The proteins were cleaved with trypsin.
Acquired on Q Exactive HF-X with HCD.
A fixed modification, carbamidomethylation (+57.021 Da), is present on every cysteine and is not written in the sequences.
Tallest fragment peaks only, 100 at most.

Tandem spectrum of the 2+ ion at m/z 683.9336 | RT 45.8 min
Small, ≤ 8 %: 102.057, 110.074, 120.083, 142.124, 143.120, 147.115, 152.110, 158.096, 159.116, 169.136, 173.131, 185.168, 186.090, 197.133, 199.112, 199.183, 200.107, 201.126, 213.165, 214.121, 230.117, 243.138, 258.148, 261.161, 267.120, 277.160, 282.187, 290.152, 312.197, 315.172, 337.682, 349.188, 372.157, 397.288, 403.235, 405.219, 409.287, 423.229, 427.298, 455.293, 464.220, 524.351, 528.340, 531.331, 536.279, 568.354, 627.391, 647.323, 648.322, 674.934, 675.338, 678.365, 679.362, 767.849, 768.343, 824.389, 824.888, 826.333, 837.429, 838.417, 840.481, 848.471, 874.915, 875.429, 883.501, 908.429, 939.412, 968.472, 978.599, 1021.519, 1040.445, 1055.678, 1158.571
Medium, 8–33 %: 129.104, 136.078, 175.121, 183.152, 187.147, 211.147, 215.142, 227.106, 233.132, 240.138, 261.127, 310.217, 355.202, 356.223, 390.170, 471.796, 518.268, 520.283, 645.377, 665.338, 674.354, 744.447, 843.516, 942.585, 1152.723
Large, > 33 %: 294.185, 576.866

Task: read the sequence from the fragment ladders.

The precursor's neutral mass is 1365.853 Da, given m/z 683.9336 and charge 2+.

Reading the y ions from the C-terminus, with water plus a proton (19.018) as the start:
y1 175.121: +156.103 = R
y2 290.152: +115.031 = D
y3 403.235: +113.083 = L/I
y4 531.331: +128.096 = K
y5 645.377: +114.046 = N
y6 744.447: +99.070 = V
y7 843.516: +99.069 = V
y8 942.585: +99.069 = V
y9 1055.678: +113.093 = L/I
y10 1152.723: +97.045 = P
Delta mass, final y ion to intact peptide (MH+): 214.14 = a gap that fits L/I + T (order open)

b series, N-terminal residue first, counted from a proton (1.007):
b2 215.142: +214.135 = a gap that fits L/I + T (order open)
b3 312.197: +97.055 = P
b5 524.351: +212.154 = a gap that fits L/I + V (order open)

Result: (214.135 Da)PLVVVNKLDR, incomplete where a mass is shown. I and L are not distinguished.

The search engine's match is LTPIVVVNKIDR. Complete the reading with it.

LT weighs 214.132, for the gap of 214.135.
Whole peptide: calculated 1365.834 Da, measured 1365.853.

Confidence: 0.99
Peak labels: 576.866 [y10^2], 294.185 [b3-H2O], 942.585 [y8], 843.516 [y7], 1152.723 [y10], 744.447 [y6], 310.217 [int PIV], 187.147 [a2], 471.796 [y8^2], 175.121 [y1], 215.142 [b2], 645.377 [y5], 627.391 [y11^2], 409.287 [int PIVV], 528.340 [y9^2], 1055.678 [y9], 674.934 [p-H2O^2], 403.235 [y3], 568.354 [y10-NH3^2], 531.331 [y4], 524.351 [b5], 312.197 [b3], 158.096 [y1-NH3], 197.133 [b2-H2O], 290.152 [y2]